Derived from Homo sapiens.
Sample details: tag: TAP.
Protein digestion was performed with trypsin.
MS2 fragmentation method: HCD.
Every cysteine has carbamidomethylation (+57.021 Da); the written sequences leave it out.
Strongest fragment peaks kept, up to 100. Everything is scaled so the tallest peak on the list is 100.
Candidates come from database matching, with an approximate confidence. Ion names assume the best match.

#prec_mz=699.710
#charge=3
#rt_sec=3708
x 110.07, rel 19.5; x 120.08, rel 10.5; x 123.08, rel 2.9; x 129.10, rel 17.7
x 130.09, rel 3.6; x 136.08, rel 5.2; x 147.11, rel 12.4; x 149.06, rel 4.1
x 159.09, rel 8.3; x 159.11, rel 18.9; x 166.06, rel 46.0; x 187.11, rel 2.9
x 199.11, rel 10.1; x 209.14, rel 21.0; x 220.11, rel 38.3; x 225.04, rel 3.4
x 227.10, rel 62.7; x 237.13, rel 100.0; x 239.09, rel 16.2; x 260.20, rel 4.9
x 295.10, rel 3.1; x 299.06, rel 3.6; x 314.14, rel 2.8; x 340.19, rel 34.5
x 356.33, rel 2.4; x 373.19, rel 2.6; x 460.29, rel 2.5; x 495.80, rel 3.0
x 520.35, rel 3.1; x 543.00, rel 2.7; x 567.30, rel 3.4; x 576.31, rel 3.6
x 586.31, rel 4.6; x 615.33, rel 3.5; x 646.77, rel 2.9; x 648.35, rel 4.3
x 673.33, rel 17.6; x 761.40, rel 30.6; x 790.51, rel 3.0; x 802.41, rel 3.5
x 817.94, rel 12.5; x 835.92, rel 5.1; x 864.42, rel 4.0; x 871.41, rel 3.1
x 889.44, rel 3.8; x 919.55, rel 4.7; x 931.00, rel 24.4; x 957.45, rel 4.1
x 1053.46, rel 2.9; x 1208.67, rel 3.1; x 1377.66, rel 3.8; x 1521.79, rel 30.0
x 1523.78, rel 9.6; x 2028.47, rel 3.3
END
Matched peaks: 147.11 -> y1 | 260.20 -> y2 | 520.35 -> y4 | 790.51 -> y7 | 919.55 -> y8 | 460.29 -> y8^2 | 495.80 -> y9^2 | 1208.67 -> y11 | 648.35 -> y12^2 | 1521.79 -> y14 | 761.40 -> y14^2 | 817.94 -> y15^2 | 931.00 -> y17^2 | 237.13 -> b2 | 576.31 -> b5 | 802.41 -> b7 | 889.44 -> b8 | 129.10 -> y1-H2O | 130.09 -> y1-NH3 | 209.14 -> a2 | 199.11 -> int. PE-CO | 227.10 -> int. PE | 314.14 -> int. PES | 340.19 -> int. PEI | 110.07 -> immonium H | 120.08 -> immonium F
Peptide call: VHPEIPESMSAEAKAFILK
Estimated probability: 99%
Not ruled out: none
Modified residues: none | Explained intensity: 65% | From protein: Mitogen-activated protein kinase kinase kinase 5 (MAP3K5, Q99683) | Residues: 899-917 | Order not fixed by the main ion series: V1-H2, P3-E4, P6-E7, M9-S10, A13-A15, F16-I17